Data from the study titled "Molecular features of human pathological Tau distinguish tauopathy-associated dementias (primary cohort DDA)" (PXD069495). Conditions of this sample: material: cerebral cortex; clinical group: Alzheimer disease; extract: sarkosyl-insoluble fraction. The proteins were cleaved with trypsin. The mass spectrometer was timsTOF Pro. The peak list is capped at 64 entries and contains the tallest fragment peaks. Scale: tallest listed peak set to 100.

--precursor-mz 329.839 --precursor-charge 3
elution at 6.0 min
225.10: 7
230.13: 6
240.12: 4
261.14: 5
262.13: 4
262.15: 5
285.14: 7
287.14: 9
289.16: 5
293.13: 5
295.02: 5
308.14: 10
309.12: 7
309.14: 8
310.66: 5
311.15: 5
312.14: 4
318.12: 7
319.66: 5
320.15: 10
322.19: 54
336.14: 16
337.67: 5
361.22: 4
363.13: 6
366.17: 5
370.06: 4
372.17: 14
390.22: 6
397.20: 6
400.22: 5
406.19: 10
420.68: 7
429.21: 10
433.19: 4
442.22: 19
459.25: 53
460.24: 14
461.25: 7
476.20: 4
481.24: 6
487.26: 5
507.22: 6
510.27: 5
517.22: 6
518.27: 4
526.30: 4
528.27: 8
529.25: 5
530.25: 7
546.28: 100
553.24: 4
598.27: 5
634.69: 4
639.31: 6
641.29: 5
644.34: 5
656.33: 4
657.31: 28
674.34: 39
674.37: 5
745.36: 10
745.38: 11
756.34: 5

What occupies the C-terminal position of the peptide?
R, arginine.

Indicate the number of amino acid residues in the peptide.
Residue count: 8.

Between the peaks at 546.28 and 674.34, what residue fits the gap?
The step is 128.06; glutamine (Q) has residue mass 128.06 and matches it.

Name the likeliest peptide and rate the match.
#1 LEAQSHFR | near certain

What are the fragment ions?
- 546.28: y4
- 322.19: y2
- 459.25: y3
- 674.34: y5
- 657.31: y5-NH3
- 442.22: y3-NH3
- 372.17: int. SHF
- 745.38: y6
- 287.14: int. AQS
- 528.27: y4-H2O
- 285.14: int. HF
- 337.67: y5++
- 656.33: y5-H2O